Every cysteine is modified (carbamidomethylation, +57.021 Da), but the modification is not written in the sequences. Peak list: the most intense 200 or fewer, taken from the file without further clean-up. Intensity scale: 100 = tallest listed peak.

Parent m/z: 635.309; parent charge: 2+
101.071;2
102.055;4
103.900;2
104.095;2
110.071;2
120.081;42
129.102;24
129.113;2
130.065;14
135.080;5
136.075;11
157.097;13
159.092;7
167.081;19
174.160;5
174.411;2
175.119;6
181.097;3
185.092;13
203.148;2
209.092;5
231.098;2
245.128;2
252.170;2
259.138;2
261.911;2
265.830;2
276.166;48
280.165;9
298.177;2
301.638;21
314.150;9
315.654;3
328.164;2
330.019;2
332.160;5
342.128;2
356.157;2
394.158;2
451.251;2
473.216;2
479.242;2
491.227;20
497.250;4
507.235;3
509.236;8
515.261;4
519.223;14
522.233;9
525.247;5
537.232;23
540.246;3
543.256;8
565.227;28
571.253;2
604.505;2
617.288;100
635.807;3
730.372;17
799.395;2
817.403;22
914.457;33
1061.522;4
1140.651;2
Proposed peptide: (pyro)-QPFPSLPEDTR (firm, 99%)
Chemical formula: C57H84N14O19
Matched intensity: 61%
Precursor neutral mass: 1268.603 Da
Order not shown by the fragments: Q1-P2, P7-D9
Labelled peaks: 101.07 imm(Q), 102.06 imm(E), 120.08 imm(F), 129.11 imm(R), 157.10 internal-PS-CO, 167.08 internal-PS-H2O, 175.12 y1, 181.10 a2, 185.09 internal-PS, 209.09 b2, 245.13 internal-PF, 259.14 y2-NH3, 276.17 y2, 280.17 internal-PSL-H2O, 298.18 internal-PSL, 314.15 internal-FPS-H2O, 328.16 a3, 332.16 internal-FPS, 342.13 internal-PED, 356.16 b3, 522.23 b5-H2O, 540.25 b5, 617.29 y5, 730.37 y6, 799.40 y7-H2O, 817.40 y7, 914.46 y8, 1061.52 y9

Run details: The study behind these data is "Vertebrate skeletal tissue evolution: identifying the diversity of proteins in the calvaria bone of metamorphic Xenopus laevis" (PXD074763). Sample: Xenopus laevis. Sample details: material: calvaria bone (frontoparietal); time: stage NF60 (metamorphic tadpole). For digestion, trypsin was used. The instrument was Q Exactive HF-X. Fragment peaks have been charge-reduced to 1+ wherever their charge could be determined.